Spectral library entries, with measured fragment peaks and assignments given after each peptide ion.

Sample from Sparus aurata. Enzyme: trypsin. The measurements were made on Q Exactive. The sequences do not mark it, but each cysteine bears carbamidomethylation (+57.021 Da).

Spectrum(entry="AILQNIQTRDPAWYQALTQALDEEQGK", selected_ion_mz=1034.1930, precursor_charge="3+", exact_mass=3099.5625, mz=[242.150, 276.300, 292.128, 298.211, 315.166, 332.192, 363.166, 417.010, 443.225, 461.236, 540.310, 590.277, 661.864, 702.808, 705.303, 772.009, 785.789, 818.388, 889.428, 935.484, 935.979, 1000.463, 1017.488, 1018.474, 1038.604, 1118.531, 1153.631, 1231.616, 1302.657, 1303.240, 1321.726, 1322.720, 1339.172, 1374.650, 1431.708, 1487.698, 1507.800, 1593.769, 1670.862, 1722.925], rel=[261, 147, 324, 205, 155, 328, 293, 154, 175, 302, 171, 330, 257, 166, 317, 188, 186, 523, 822, 184, 244, 502, 250, 201, 210, 999, 523, 639, 727, 182, 758, 859, 254, 235, 231, 172, 519, 273, 308, 188], assignment=["internal-LQ", "", "internal-YQ", "b_3", "y_3-NH3", "y_3", "internal-YQA", "", "y_4-H2O", "y_4", "b_5", "y_5", "", "", "y_6", "", "", "y_7", "y_8", "b_16 2+", "b_16 2+ M+1", "y_9-NH3", "y_9", "", "b_9", "y_10", "b_10", "y_11", "y_12", "", "b_12", "b_12 M+1", "", "", "", "", "b_13", "y_14", "b_14", ""])
ID confidence: high, 99%

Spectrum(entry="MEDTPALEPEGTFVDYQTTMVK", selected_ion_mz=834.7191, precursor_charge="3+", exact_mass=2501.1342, mz=[173.128, 175.118, 183.148, 186.123, 199.107, 201.122, 211.143, 215.138, 217.081, 219.148, 227.101, 233.094, 243.133, 246.180, 261.089, 282.180, 284.123, 367.160, 376.116, 377.219, 385.169, 411.222, 477.163, 496.201, 572.337, 579.313, 703.883, 758.335, 805.435, 808.383, 869.370, 870.438, 887.376, 929.475, 934.483, 981.491, 985.462, 1084.528, 1231.598, 1389.668], rel=[237, 427, 224, 296, 351, 253, 288, 278, 287, 210, 573, 308, 236, 206, 327, 343, 249, 303, 225, 242, 274, 390, 288, 205, 236, 244, 494, 232, 214, 297, 237, 333, 405, 225, 220, 216, 999, 606, 373, 269], assignment=["", "", "", "", "internal-TP", "", "", "internal-LE-CO", "internal-DT", "", "internal-EP", "a_2", "internal-LE", "y_2", "b_2", "internal-PAL", "internal-PEG", "", "b_3", "y_3", "internal-DTPA", "internal-PALE", "b_4", "", "", "y_5", "", "b_7", "", "y_14 2+", "b_8-H2O", "y_7", "b_8", "", "", "", "y_8", "y_9", "y_10", "y_12"])
ID confidence: high, 99%

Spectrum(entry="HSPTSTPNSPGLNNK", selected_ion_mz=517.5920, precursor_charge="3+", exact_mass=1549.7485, mz=[110.071, 129.102, 130.086, 131.081, 136.075, 147.112, 155.081, 157.096, 167.081, 171.148, 173.128, 175.118, 185.091, 199.107, 212.102, 225.097, 261.154, 299.134, 321.680, 369.175, 375.197, 418.195, 423.196, 437.733, 438.234, 470.743, 492.218, 495.752, 545.300, 575.254, 593.265, 611.275, 642.353, 709.290, 729.386, 760.388, 771.384, 777.406, 792.380, 835.382], rel=[521, 545, 123, 130, 143, 261, 154, 162, 179, 166, 250, 144, 177, 176, 603, 999, 185, 244, 374, 131, 180, 409, 166, 248, 277, 139, 323, 159, 327, 344, 533, 251, 806, 116, 271, 118, 124, 193, 152, 161], assignment=["imm H", "y_1-H2O", "y_1-NH3", "y_2 2+", "", "y_1", "internal-PG", "internal-SP-CO", "internal-SP-H2O", "", "", "", "internal-SP", "internal-PT", "b_4 2+", "b_2", "y_2", "internal-PNS", "y_6 2+", "", "y_3", "", "b_4", "", "", "y_9 2+", "b_5-H2O", "", "y_5", "", "b_6-H2O", "b_6", "y_6", "", "y_7", "", "", "", "", ""])
ID confidence: high, 99%